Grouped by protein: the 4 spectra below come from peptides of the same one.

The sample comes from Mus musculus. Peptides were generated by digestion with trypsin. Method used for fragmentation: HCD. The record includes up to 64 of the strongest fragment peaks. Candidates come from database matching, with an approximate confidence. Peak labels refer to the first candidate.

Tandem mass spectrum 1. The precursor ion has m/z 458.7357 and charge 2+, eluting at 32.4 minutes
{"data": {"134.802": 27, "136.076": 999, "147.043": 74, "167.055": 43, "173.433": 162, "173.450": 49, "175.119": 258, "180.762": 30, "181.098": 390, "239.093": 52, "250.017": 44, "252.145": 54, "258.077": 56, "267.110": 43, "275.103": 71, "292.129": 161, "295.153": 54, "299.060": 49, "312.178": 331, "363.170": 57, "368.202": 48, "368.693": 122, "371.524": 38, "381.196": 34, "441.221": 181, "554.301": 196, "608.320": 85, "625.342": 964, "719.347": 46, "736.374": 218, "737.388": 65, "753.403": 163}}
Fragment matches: y1+ +R = 175.119, y2+ +H = 312.178, y3+ +E = 441.221, y4+ +L = 554.301, y5+ +A = 625.342, y6+ +Q = 753.403, b2+ +YQ = 292.129, b3+ +A = 363.170, y2-NH3+ = 295.153, y5-NH3+ = 608.320, y6-NH3+ = 736.374, y6-H2O++ = 368.202, y6-NH3++ = 368.693, b2-NH3+ = 275.103, int. EH = 267.110, imm Y = 136.076
Call: YQALEHR - 0.99

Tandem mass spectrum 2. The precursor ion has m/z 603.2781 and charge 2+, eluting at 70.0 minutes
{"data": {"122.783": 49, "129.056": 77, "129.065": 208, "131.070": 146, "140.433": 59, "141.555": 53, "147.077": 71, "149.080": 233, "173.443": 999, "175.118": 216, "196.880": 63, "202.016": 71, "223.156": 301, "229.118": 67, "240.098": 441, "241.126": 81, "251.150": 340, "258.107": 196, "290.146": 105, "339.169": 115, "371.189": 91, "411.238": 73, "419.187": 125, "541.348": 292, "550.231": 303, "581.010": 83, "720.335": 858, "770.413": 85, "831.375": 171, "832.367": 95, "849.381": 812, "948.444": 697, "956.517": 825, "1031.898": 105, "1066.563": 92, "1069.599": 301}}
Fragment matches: y1+ +R = 175.118, y2+ +D = 290.146, y3+ +E = 419.187, y4+ +M = 550.231, y6+ +GL = 720.335, y7+ +E = 849.381, y8+ +V = 948.444, b2+ +EQ = 258.107, y7-H2O+ = 831.375, b2-H2O+ = 240.098, b3-H2O+ = 339.169, int. VE = 229.118
Call: EQVEGLMEDR - 0.99

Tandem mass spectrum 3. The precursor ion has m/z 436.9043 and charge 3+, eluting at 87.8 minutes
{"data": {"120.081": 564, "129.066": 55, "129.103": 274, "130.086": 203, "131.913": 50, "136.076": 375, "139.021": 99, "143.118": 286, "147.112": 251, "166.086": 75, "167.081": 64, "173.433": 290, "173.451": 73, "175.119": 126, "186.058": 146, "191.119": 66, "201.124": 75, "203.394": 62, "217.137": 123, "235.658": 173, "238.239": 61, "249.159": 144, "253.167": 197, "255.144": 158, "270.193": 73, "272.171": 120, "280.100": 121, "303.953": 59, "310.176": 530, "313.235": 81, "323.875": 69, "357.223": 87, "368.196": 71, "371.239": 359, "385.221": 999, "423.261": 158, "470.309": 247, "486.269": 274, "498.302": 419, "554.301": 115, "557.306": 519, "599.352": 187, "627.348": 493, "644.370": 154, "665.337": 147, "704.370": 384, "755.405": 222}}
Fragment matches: y1+ +K = 147.112, y2+ +Y = 310.176, y3+ +L = 423.261, y4+ +M = 554.301, b2+ +LR = 270.193, b3+ +D = 385.221, b4+ +L = 498.302, b5+ +E = 627.348, b6+ +Q = 755.405, y1-H2O+ = 129.103, y1-NH3+ = 130.086, y5-NH3+ = 665.337, b2-NH3+ = 253.167, b3-NH3+ = 368.196, a3+ = 357.223, a4+ = 470.309, a5+ = 599.352, imm Y = 136.076
Call: LRDLEQMLYK - 0.99
Probable second peptide in the scan: GLFADVPR (2+, m/z 437.74): y1+ = 175.119, y2+ = 272.171, y3+ = 371.239, y4+ = 486.269, y5+ = 557.306, y6+ = 704.370

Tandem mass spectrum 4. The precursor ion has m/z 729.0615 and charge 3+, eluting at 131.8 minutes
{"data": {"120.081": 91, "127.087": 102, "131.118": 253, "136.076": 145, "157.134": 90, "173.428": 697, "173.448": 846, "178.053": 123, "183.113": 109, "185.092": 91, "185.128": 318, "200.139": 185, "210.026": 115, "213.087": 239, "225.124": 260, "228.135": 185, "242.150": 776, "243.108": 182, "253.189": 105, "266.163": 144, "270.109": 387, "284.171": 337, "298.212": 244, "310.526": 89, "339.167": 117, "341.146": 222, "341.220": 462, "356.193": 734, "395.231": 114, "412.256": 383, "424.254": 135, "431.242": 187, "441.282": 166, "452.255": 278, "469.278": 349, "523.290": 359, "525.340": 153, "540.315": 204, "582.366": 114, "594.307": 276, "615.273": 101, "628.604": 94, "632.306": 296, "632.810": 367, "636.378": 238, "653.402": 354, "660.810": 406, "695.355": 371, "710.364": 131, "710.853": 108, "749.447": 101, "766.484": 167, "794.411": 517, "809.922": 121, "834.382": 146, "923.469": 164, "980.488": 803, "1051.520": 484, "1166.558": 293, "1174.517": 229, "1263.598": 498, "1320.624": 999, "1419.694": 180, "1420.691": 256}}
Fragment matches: y2+ +HK = 284.171, y3+ +F = 431.242, y4+ +Y = 594.307, y5+ +T = 695.355, y6+ +V = 794.411, y7+ +E = 923.469, y8+ +G = 980.488, y9+ +A = 1051.520, y10+ +D = 1166.558, y11+ +P = 1263.598, y11++ = 632.306, y12+ +G = 1320.624, y12++ = 660.810, y13+ +V = 1419.694, b2+ +IQ = 242.150, b3+ +N = 356.193, b4+ +L = 469.278, b5+ +L = 582.366, b6+ +A = 653.402, b7+ +L = 766.484, y2-H2O+ = 266.163, b2-NH3+ = 225.124, b3-NH3+ = 339.167, b4-NH3+ = 452.255, b6-NH3+ = 636.378, b7-NH3+ = 749.447, a4+ = 441.282, int. LA-CO = 157.134, int. PD-CO = 185.092, int. LA = 185.128, int. NL-CO = 200.139, int. PD = 213.087, int. NL = 228.135, int. QN = 243.108, int. GPD = 270.109, int. LLA = 298.212, int. GPDA = 341.146, int. NLL = 341.220, int. NLLA = 412.256, imm F = 120.081, imm Y = 136.076, y11++ isotope = 632.810, y13+ isotope = 1420.691
Call: IQNLLALVGPDAGEVTYFHK - 0.99

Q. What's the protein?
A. Coiled-coil domain-containing protein 77 (Ccdc77, Q9CZH8).

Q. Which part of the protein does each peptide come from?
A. IQNLLALVGPDAGEVTYFHK (148-167), EQVEGLMEDR (241-250), YQALEHR (406-412), LRDLEQMLYK (431-440).

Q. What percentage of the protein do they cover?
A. Coverage 10% (47/489 residues).